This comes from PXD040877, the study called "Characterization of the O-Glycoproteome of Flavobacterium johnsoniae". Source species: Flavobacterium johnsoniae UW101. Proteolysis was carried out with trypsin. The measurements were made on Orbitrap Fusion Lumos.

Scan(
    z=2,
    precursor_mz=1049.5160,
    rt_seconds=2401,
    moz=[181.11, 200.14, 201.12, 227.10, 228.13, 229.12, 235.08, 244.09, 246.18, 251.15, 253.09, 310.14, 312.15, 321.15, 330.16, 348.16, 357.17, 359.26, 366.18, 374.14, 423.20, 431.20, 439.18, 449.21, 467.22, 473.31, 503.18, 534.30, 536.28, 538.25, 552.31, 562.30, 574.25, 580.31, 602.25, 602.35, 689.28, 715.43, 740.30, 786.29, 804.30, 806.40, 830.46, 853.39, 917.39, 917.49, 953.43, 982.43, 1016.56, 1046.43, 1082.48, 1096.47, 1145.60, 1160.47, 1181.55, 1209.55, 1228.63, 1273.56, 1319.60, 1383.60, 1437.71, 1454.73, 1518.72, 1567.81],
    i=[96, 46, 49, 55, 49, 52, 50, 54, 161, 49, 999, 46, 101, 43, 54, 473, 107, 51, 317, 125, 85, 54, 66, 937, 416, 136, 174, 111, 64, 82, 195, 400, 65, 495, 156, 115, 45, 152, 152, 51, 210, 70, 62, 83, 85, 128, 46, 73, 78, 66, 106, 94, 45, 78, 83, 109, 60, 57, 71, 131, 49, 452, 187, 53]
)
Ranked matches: {"HDLTLPEM[Oxidation]EVSDIENIVK": "very strong, 99%"}
PTMs: oxidation on M8
Formula: C90H148N22O33S
Mass error: -6.0 ppm
Bonds covered: 14 of 17
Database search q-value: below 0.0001
Species: Flavobacterium johnsoniae
Neutral mass: 2097.017 Da
Residues whose order the peaks leave open: H1-D2, P6-E7, V17-K18
Annotation: 246.18 = y2, 359.26 = y3, 473.31 = y4, 602.35 = y5, 715.43 = y6, 830.46 = y7, 917.49 = y8, 1016.56 = y9, 1145.60 = y10, 1518.72 = y13, 253.09 = b2, 366.18 = b3, 467.22 = b4, 580.31 = b5, 806.40 = b7, 953.43 = b8, 1082.48 = b9, 1181.55 = b10, 1383.60 = b12, 1228.63 = y11-CH4SO, 1454.73 = y13-CH4SO, 1567.81 = y14-CH4SO, 235.08 = b2-H2O, 348.16 = b3-H2O, 449.21 = b4-H2O, 562.30 = b5-H2O, 1319.60 = b12-CH4SO, 552.31 = a5, 200.14 = internal NI-CO, 201.12 = internal DL-CO, 227.10 = internal PE, 228.13 = internal NI, 229.12 = internal DL, 244.09 = internal EN, 312.15 = internal DLT-H2O, 330.16 = internal DLT, 357.17 = internal IEN, 374.14 = internal PEM[Oxidation], 503.18 = internal PEM[Oxidation]E, 602.25 = internal PEM[Oxidation]EV, 689.28 = internal PEM[Oxidation]EVS